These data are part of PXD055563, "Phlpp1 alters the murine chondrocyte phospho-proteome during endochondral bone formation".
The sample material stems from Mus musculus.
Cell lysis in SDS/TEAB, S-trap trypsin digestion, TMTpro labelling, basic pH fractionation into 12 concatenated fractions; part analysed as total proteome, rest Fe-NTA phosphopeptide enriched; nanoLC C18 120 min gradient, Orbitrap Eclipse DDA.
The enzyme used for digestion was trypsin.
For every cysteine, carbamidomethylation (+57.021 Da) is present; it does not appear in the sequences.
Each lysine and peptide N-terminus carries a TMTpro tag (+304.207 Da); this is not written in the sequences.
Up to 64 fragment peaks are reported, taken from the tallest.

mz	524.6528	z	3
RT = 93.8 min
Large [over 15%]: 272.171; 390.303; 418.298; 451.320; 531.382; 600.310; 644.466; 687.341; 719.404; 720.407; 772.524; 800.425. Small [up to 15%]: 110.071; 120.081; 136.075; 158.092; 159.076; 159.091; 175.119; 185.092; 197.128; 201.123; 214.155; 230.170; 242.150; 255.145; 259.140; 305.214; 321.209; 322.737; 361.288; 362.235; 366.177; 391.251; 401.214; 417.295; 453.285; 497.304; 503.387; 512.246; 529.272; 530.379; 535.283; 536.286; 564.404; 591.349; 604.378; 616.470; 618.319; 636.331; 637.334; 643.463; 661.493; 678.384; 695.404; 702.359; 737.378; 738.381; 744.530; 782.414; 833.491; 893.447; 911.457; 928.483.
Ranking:
#1 IIIQLSAQEPR (99%)
Chemical formula: C64[13C]7H123N17[15N]2O20
Explained intensity: 67%
Bonds covered: 10 of 10
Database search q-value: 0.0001
From protein: Alpha-mannosidase 2 (Man2a1, P27046)
Protein's organism: Mus musculus
Labelled peaks: 158.092 y1-NH3; 159.076 int SA; 175.119 y1; 201.123 int LS; 214.155 int IQ-CO; 242.150 int IQ; 255.145 y2-NH3; 272.171 y2; 305.214 whole tag; 390.303 a1; 401.214 y3; 418.298 b1; 503.387 a2; 512.246 y4-NH3; 529.272 y4; 531.382 b2; 600.310 y5; 616.470 a3; 644.466 b3; 687.341 y6; 744.530 a4; 772.524 b4; 782.414 y7-H2O; 800.425 y7; 911.457 y8-NH3; 928.483 y8
Probable second peptide in the scan: LWDLTTGTTTR, charge 3, m/z 523.62; its peaks: 535.283 y5; 604.378 b2; 636.331 y6; 719.404 b3; 737.378 y7